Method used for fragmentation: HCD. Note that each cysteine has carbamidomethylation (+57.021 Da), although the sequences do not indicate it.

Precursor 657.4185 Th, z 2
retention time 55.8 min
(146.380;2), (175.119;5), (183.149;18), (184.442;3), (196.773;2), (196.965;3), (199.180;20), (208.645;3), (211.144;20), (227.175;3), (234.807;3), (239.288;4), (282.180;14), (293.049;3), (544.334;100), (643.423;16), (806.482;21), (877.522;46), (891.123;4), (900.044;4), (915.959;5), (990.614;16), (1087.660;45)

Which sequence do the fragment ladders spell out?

A neutral mass of 1312.822 Da follows from the precursor at m/z 657.4185 with charge 2+.

Reading the y ions from the C-terminus, with water plus a proton (19.018) as the start:
y1 175.119: +156.101 = R
y? 643.423: +468.304 = a gap that this step does not resolve
y? 806.482: +163.059 = Y
y? 877.522: +71.040 = A
y? 990.614: +113.092 = L/I
y? 1087.660: +97.046 = P
The whole peptide (MH+) lies 226.17 above the last y ion, matching a gap consistent with L/I + L/I

From these steps alone: <226.17>PLAY<468.304>R. Any L could be I.

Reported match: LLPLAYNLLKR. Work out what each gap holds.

LL accounts for the 226.17 gap (calc. 226.168).
NLLK accounts for the 468.304 gap (calc. 468.306).
Total: 1312.823 Da calculated, 1312.822 Da from the precursor.

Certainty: 99%
Ion assignments: 175.119 is y1; 183.149 is int. LP-CO; 199.180 is a2; 211.144 is int. LP; 227.175 is b2; 282.180 is int. PLA; 544.334 is y9 2+; 643.423 is y5; 806.482 is y6; 877.522 is y7; 990.614 is y8; 1087.660 is y9